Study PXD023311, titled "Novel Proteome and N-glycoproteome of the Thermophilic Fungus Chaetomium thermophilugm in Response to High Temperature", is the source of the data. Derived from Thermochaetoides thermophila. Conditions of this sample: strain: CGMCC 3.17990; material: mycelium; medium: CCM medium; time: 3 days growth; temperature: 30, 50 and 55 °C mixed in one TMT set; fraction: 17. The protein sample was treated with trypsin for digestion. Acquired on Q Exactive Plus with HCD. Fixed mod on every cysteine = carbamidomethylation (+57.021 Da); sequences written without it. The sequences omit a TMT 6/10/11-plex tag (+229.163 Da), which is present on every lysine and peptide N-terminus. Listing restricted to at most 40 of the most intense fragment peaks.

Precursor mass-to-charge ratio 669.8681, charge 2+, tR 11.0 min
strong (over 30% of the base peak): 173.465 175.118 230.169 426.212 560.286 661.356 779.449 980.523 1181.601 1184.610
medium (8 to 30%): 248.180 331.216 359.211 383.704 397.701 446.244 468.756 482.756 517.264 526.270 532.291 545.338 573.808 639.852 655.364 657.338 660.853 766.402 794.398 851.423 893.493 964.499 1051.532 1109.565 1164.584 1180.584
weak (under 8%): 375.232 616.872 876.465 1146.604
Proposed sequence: ESNPHGLSLR (0.99)
Modified residues: only the fixed ones; Formula: C54[13C]4H96N17[15N]O18; Calculated monoisotopic mass: 1337.7255 Da; Matched intensity: 63%; Bonds covered: 9 of 9; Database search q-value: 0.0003; Taxon: Chaetomium thermophilum; Neutral mass: 1337.722 Da; Stretches of unproven order: none
Fragment annotation:
- 175.118: y1
- 230.169: cleaved tag
- 331.216: a1
- 359.211: b1
- 375.232: y3
- 397.701: b5^2+
- 426.212: b6^2+
- 446.244: b2
- 482.756: b7^2+
- 517.264: b8-H2O^2+
- 526.270: b8^2+
- 532.291: a3
- 545.338: y5
- 560.286: b3
- 573.808: b9-H2O^2+
- 657.338: b4
- 661.356: parent-NH3^2+
- 766.402: a5
- 779.449: y7
- 794.398: b5
- 851.423: b6
- 876.465: y8-NH3
- 893.493: y8
- 964.499: b7
- 980.523: y9
- 1051.532: b8
- 1146.604: b9-H2O